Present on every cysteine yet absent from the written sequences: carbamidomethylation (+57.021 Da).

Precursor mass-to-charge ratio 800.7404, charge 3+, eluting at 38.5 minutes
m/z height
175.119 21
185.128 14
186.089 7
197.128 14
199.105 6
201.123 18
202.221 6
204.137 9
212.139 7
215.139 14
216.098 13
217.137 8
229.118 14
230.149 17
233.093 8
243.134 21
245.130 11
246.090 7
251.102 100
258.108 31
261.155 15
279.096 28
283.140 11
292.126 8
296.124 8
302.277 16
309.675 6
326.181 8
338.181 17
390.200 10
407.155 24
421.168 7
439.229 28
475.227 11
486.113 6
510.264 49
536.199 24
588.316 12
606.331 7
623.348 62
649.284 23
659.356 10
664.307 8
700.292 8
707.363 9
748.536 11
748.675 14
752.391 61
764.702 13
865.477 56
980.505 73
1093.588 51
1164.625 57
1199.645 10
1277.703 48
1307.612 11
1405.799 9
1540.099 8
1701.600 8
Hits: {"DYQELMNTKLALDLEIATYR": "very high, 99%"}
Elemental formula: C106H170N26O35S
Calculated monoisotopic mass: 2399.2043 Da
Precursor error: -2.0 ppm
Bond coverage: 16 of 19
Protein: Keratin, type II cytoskeletal 1 (KRT1, P04264)
Residues whose order the peaks leave open: D1-Y2, M6-T8
Marked peaks: 251.10 -> a(2), 980.51 -> y(8), 623.35 -> y(5), 752.39 -> y(6), 1164.63 -> y(10), 865.48 -> y(7), 1093.59 -> y(9), 510.26 -> y(4), 1277.70 -> y(11), 258.11 -> int. QE, 279.10 -> b(2), 439.23 -> y(3), 407.16 -> b(3), 536.20 -> b(4), 649.28 -> b(5), 243.13 -> int. EL, 175.12 -> y(1), 201.12 -> int. LD-CO, 230.15 -> int. TK, 338.18 -> y(2), 185.13 -> int. LA, 215.14 -> int. EL-CO, 229.12 -> int. LD, 216.10 -> int. NT, 1307.61 -> b(11), 245.13 -> int. LM, 1405.80 -> y(12), 292.13 -> int. YQ, 217.14 -> int. LM-CO, 212.14 -> int. TK-H2O, 246.09 -> int. MN, 606.33 -> y(5)-NH3, 421.17 -> int. YQE

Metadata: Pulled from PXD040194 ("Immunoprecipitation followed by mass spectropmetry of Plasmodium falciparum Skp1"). The specimen is from Plasmodium falciparum 3D7. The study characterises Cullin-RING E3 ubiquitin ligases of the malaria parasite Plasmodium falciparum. Protease: trypsin. Data were collected with HCD fragmentation on Q Exactive HF.